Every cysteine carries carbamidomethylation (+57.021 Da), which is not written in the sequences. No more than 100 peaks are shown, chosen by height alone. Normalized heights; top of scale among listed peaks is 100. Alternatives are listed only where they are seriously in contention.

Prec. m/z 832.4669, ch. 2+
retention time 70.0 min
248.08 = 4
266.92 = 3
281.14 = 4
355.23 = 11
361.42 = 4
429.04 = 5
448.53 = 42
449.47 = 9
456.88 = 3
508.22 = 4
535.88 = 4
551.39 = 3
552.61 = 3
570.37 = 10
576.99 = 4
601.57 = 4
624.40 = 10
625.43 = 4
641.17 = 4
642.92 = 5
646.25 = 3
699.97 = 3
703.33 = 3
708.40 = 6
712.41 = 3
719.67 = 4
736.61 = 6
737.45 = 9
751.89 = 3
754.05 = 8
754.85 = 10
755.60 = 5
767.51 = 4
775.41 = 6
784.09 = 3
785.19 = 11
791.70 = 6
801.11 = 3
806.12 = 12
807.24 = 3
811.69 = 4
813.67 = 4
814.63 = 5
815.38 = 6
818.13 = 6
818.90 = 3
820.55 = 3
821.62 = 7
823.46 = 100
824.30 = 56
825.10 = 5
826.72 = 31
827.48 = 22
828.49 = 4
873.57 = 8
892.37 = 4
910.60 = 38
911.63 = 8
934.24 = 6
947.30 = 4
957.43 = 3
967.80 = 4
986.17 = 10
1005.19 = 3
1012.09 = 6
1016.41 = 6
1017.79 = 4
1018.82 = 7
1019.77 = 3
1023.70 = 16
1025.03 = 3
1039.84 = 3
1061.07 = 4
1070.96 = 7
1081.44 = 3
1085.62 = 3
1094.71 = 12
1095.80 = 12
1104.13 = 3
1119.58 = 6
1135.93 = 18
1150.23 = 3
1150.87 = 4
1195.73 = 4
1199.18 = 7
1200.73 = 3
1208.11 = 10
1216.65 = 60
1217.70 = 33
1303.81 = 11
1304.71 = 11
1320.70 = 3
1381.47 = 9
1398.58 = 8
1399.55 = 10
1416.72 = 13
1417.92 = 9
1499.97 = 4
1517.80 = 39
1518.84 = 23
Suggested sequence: NAGTLLALSDFLSLTK, probability 99%
Modified residues: none | Chemical formula: C75H126N18O24 | Calculated mass: 1662.9192 Da | Error: +0.0 ppm | Explained intensity: 39% | Cleavages seen: 8 of 15 | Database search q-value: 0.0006 | Observed mass: 1662.919 Da
Fragment ions:
361.42,y3
448.53,y4
449.47,y4 isotope
570.37,b6
624.40,b7-NH3
625.43,b7-NH3 isotope
708.40,y6
736.61,b8-H2O
737.45,b8-NH3
910.60,y8
911.63,y8 isotope
1023.70,y9
1085.62,b11-H2O
1094.71,y10
1216.65,b12
1217.70,b12 isotope
1303.81,b13
1304.71,b13 isotope
1416.72,b14
1417.92,b14 isotope
1499.97,b15-H2O
1517.80,b15
1518.84,b15 isotope

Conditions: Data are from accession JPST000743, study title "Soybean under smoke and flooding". Gel-free/label-free proteomics of soybean root including hypocotyl; protein extraction, tryptic digestion, nanoLC-MS/MS on an LTQ Orbitrap. Digest: trypsin. The measurements were made on LTQ Orbitrap. Low-resolution MS/MS; allow 0.5 m/z on fragment masses.